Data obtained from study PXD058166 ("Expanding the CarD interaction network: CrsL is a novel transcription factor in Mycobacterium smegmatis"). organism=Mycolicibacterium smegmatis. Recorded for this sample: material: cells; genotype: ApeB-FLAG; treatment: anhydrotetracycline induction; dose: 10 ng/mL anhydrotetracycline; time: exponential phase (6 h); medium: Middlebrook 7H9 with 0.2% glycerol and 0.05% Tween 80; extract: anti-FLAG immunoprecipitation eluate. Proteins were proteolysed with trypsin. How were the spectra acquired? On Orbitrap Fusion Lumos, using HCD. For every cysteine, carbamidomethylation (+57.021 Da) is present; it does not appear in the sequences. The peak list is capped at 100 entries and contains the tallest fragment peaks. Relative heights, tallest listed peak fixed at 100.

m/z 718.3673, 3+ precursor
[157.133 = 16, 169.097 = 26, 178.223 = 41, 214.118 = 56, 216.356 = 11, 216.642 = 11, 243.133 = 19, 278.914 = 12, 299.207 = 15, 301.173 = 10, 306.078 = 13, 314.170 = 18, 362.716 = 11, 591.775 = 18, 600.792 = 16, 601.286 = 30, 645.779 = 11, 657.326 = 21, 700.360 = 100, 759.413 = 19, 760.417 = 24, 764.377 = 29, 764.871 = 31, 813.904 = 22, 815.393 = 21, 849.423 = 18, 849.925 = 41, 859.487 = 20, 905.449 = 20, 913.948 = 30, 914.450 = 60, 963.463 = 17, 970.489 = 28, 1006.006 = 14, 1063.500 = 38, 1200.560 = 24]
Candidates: {"AAALEAVVDLHTFDPADLER": "99%"}
Elemental formula: C95H149N25O32
Error: +0.0 ppm
Bonds covered: 11 of 19
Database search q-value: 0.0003
Protein: Methyltransferase, UbiE/COQ5 family protein (MSMEG_1049, A0QRA8)
Residues: 226-245
Order not fixed by the main ion series: V8-D9, T12-F13, P15-R20
Assigned peaks:
- 169.10: int PA
- 214.12: b3
- 243.13: int LE
- 314.17: int ALE
- 591.78: y10-H2O(2+)
- 657.33: y11(2+)
- 700.36: y6
- 764.38: y13(2+)
- 813.90: y14(2+)
- 815.39: y7
- 849.42: y15(2+)
- 913.95: y16(2+)
- 914.45: y16(2+)+i
- 970.49: y17(2+)
- 1006.01: y18(2+)
- 1063.50: y9
- 1200.56: y10